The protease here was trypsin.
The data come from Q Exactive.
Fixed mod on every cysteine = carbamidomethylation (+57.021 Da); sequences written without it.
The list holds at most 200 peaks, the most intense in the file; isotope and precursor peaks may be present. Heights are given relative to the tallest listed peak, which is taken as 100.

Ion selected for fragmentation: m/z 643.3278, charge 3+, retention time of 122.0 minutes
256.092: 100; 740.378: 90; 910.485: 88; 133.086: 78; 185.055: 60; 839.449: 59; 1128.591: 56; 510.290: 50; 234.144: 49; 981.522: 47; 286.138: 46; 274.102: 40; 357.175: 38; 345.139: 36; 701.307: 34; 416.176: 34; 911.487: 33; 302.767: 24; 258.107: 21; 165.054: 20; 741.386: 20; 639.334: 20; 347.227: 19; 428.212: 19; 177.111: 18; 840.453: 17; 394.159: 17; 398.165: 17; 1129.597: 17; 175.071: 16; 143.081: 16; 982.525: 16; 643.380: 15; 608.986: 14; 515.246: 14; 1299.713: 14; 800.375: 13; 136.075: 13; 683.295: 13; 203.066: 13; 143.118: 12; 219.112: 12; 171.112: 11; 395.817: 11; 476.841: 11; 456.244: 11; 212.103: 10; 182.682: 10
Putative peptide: DSAAAVDAVFAAVTEYLSK
P(correct): 99%
Modified residues: none | Formula: C86H134N20O30 | Matched intensity: 80% | Neutral mass: 1926.962 Da | Residues the ladder does not order: D1-S2, D7-A8, S18-K19
Annotated peaks: 256.092 -> b3-H2O | 740.378 -> y6 | 910.485 -> y8 | 185.055 -> b2-H2O | 839.449 -> y7 | 1128.591 -> y10 | 510.290 -> y4 | 234.144 -> y2 | 981.522 -> y9 | 286.138 -> internal AVD | 274.102 -> b3 | 357.175 -> internal AAVD | 345.139 -> b4 | 701.307 -> b8 | 416.176 -> b5 | 911.487 -> y8 iso1 | 741.386 -> y6 iso1 | 639.334 -> y5 | 347.227 -> y3 | 840.453 -> y7 iso1 | 394.159 -> internal TEY | 398.165 -> b5-H2O | 1129.597 -> y10 iso1 | 175.071 -> a2 | 143.081 -> internal AA | 982.525 -> y9 iso1 | 515.246 -> b6 | 800.375 -> b9 | 136.075 -> Y immonium | 683.295 -> b8-H2O | 203.066 -> b2 | 143.118 -> internal AV-CO | 219.112 -> internal FA | 171.112 -> internal AV